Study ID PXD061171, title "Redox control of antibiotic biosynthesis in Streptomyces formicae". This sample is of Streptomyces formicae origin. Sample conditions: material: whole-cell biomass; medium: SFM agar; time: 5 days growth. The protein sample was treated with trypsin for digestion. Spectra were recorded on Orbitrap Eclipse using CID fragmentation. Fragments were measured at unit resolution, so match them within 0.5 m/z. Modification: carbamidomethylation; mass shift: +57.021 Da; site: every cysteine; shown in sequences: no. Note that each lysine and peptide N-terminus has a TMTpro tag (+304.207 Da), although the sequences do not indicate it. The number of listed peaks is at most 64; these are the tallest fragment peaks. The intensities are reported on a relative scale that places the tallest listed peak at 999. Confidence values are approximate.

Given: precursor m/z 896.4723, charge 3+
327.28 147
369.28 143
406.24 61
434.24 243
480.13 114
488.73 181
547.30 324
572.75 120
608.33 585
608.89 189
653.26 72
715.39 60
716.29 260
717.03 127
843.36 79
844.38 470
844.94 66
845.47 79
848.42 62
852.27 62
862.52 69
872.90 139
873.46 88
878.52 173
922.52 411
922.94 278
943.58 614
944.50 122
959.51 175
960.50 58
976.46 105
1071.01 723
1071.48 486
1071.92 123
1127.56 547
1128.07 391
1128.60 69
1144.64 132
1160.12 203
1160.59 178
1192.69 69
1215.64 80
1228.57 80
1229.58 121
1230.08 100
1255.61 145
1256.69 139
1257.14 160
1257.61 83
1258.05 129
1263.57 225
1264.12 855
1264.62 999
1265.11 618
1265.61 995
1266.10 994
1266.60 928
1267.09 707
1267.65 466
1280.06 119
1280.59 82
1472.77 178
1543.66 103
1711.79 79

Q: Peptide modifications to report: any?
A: No modification to report.

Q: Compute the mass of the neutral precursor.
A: 2686.395 Da, obtained as 3 × (m/z − 1.00728).

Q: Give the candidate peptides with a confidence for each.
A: ELPAEVPSESEAPAPPEQRPPR 99%

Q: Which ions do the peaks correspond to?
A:
  327.28 y5^2
  369.28 y3
  406.24 a1
  434.24 b1
  488.73 y8^2
  547.30 b2
  572.75 y10^2
  608.33 y11^2
  653.26 y5
  715.39 b4
  716.29 y13^2
  844.38 b5
  862.52 y7-17
  872.90 y16^2
  922.52 y17^2
  943.58 b6
  944.50 b6 iso1
  959.51 y8-17
  960.50 y8-17 iso1
  976.46 y8
  1071.01 y20^2
  1128.07 y21^2
  1144.64 y10
  1160.12 b19^2
  1215.64 y11
  1228.57 a9
  1257.14 b21^2
  1472.77 b11
  1543.66 b12 or y14-17
  1711.79 b14

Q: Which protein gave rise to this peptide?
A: Division initiation protein (KY5_1114c, A0A291Q3E7), residues 14 to 35.

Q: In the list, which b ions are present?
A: b1, b2, b4, b5, b6, b11, b14, b19 and b21.

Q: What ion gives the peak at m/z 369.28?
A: The m/z 369.28 peak is y3, meaning the last 3 residues (PPR), charge 1+.